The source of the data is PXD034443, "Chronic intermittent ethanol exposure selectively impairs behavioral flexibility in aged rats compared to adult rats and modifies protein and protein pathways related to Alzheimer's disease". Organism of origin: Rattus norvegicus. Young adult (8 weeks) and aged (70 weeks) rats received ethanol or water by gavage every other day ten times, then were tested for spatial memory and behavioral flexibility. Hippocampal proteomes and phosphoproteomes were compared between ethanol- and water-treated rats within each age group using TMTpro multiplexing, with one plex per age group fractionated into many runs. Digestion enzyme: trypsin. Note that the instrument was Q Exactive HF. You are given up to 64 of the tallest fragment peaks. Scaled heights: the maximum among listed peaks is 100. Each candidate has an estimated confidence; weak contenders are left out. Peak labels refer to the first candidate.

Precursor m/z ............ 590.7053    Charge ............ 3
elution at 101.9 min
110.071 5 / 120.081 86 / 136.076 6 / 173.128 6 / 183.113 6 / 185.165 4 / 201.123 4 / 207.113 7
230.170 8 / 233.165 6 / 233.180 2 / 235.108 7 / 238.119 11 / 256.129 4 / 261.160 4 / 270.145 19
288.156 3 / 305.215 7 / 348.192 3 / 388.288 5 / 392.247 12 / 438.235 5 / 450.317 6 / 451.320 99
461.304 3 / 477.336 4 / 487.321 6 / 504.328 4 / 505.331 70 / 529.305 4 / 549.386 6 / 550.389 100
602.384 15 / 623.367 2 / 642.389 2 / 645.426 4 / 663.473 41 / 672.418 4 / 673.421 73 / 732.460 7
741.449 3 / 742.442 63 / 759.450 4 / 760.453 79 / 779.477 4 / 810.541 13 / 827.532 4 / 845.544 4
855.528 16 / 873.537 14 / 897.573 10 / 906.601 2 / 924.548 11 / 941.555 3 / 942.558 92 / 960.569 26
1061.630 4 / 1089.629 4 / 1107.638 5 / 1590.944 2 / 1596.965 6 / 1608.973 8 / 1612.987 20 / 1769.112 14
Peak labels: y1 451.320; y2 550.389; y3 663.473; y4 810.541; y5 897.573; b1 392.247; b2 505.331; b3 602.384; b4 673.421; b5 760.453; b6 873.537; b7 960.569; b8 1107.638; b2-H2O 487.321; b5-H2O 742.442; b6-H2O 855.528; b7-H2O 942.558; b8-H2O 1089.629; a2 477.336; a4 645.426; a5 732.460; a6 845.544; internal-SL-CO 173.128; internal-SL-H2O 183.113; internal-SL 201.123; internal-SF-CO 207.113; internal-FL-CO 233.165; internal-SF 235.108; internal-PAS-H2O 238.119; internal-PAS 256.129; internal-FL 261.160; internal-SLS-H2O 270.145; internal-SLS 288.156; internal-LSF 348.192; imm(F) 120.081; tag ion 305.215
Best candidate: [+304.2071]-SLPASLSFLVK[+304.2071]
Match probability: 0.99
Alternative assignments: none in contention
Chemical formula: C71[13C]14H142N14[15N]4O21
Monoisotopic mass: 1769.0948 Da
Bonds covered: 10 of 10
Precursor neutral mass: 1769.094 Da
Residues the ladder does not order: none